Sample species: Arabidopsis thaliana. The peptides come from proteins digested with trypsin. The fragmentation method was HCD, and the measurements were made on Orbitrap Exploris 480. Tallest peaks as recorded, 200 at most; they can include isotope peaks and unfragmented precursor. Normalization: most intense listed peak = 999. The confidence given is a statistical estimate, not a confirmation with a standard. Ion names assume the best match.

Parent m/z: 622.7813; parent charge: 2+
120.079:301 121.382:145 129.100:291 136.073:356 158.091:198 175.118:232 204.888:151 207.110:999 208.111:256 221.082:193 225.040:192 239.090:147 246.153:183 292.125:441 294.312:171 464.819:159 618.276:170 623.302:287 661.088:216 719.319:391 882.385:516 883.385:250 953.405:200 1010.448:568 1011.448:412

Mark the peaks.
immonium F = 120.079, immonium Y = 136.073, y1-NH3 = 158.091, y1 = 175.118, a2 = 207.110, a2 13C = 208.111, y2 = 246.153, b3 = 292.125, y5 = 618.276, y6 = 719.319, y7 = 882.385, y7 13C = 883.385, y9 = 1010.448, y9 13C = 1011.448

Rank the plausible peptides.
SFGAYTENEAR
Probability: 0.99

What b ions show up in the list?
b3.